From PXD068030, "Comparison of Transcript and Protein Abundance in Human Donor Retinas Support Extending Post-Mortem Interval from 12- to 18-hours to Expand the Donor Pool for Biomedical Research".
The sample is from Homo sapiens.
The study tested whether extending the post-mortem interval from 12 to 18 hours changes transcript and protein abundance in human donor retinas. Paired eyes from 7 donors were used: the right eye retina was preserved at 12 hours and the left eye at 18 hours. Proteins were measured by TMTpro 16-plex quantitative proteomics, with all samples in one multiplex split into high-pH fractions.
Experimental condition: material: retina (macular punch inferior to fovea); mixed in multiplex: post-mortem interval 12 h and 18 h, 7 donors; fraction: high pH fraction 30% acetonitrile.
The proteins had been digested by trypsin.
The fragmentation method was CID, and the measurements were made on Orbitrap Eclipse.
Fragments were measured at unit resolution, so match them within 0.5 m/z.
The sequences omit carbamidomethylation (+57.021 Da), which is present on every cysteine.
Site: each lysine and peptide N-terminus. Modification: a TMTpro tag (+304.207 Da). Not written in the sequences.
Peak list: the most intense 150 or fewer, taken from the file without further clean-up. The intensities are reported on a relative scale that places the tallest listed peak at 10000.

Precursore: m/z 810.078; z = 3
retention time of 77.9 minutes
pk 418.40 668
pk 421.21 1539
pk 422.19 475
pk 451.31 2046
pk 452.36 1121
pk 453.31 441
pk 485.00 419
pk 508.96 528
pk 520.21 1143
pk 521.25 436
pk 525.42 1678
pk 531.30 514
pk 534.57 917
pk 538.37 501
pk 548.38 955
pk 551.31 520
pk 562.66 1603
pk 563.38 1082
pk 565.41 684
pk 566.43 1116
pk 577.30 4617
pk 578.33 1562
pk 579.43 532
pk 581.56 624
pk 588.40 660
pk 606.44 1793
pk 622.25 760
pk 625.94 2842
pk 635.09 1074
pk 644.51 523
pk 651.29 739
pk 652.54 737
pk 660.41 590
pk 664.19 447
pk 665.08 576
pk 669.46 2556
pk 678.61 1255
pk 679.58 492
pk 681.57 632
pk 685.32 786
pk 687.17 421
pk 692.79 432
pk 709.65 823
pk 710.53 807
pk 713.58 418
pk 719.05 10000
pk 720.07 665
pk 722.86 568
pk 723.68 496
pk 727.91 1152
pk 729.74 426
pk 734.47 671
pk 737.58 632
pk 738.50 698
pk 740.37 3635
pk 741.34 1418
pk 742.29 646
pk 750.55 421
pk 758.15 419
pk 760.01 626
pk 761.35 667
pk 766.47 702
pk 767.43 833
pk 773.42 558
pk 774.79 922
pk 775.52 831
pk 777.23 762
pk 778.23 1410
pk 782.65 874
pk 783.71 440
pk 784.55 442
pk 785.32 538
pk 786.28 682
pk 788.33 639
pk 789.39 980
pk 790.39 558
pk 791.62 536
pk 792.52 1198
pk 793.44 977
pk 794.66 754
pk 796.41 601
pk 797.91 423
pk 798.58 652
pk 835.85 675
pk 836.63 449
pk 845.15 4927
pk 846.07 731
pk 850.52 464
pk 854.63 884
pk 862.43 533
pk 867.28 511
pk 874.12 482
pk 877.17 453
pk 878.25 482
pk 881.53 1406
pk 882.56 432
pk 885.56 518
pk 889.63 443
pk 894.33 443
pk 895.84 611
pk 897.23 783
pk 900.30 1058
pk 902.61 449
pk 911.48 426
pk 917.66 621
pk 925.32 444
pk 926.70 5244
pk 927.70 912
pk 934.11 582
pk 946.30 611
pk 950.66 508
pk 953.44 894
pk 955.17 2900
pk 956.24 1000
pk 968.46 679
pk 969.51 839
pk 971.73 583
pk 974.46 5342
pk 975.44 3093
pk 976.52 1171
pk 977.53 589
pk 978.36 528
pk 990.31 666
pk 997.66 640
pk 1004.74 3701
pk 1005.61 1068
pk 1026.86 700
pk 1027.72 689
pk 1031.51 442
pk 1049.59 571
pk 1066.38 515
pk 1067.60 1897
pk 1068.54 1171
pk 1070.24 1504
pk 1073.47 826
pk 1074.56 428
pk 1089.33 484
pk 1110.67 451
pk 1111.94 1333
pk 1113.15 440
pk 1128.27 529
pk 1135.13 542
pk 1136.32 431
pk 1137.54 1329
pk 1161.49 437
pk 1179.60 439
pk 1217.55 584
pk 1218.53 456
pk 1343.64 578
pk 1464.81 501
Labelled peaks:
421.21  y3+
520.21  y4+
577.30  y5+
740.37  y6+
974.46  y8+
1073.47  y9+
1217.55  y11+
774.79  y15++
418.40  b1+
734.47  b5+
881.53  b6+
968.46  b7+
1067.60  b8+
606.44  b10++
635.09  b11++
678.61  b12++
727.91  b13++
845.15  b15++
926.70  b16++
955.17  b17++
1004.74  b18++
1070.24  b19++
953.44  y19-H2O++
1049.59  b8-H2O+
625.94  b11-H2O++
669.46  b12-H2O++
719.05  b13-H2O++
422.19  y3+ isotope
521.25  y4+ isotope
578.33  y5+ isotope
741.34  y6+ isotope
882.56  b6+ isotope
975.44  y8+ isotope
1068.54  b8+ isotope
1074.56  y9+ isotope
1218.53  y11+ isotope
Assignment: ISGATFSVGSGSVYAYGVMDR
Certainty: 99%
Could also be: none in contention
Modified residues: only the fixed ones | Formula: C101[13C]7H167N25[15N]2O34S | Calculated monoisotopic mass: 2427.2065 Da | Backbone bonds with an ion: 14 of 20 | Protein's organism: Homo sapiens